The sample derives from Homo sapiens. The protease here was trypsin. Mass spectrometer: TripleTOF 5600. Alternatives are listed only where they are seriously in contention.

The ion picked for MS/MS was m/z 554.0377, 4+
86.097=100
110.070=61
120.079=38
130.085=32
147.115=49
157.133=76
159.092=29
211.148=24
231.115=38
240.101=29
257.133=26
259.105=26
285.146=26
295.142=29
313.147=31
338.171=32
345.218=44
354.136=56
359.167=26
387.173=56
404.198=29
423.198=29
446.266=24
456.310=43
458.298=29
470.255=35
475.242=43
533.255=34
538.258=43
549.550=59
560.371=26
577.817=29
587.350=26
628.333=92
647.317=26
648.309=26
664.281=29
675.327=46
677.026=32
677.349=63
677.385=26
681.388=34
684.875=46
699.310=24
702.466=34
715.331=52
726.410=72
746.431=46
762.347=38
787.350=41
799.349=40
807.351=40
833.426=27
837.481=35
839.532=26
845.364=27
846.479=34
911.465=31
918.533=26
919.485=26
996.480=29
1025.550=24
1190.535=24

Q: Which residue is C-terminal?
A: Lysine (K).

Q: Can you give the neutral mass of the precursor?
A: From (m/z − 1.00728) × 4 we get 2212.122 Da.

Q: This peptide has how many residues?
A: Number of residues: 19.

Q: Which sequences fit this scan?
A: EFQQPSQITESTIHEIPTK
Assignment confidence: 0.90

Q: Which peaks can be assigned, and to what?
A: {"86.097": "L/I immonium", "110.070": "H immonium", "120.079": "F immonium", "130.085": "y1-17", "147.115": "y1", "259.105": "b2-18", "345.218": "y3", "387.173": "b3-18", "458.298": "y4", "577.817": "y10^2+", "587.350": "y5", "628.333": "y11^2+", "684.875": "y12^2+", "699.310": "b6-18", "837.481": "y7", "845.364": "b7", "1025.550": "y9"}

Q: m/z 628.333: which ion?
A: You are looking at y11^2+ at m/z 628.333, which corresponds to the last 11 residues (TESTIHEIPTK), charge 2+.

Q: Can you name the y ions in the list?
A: y1, y3, y4, y5, y7, y9, y10, y11 and y12.

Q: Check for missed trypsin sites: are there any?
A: No.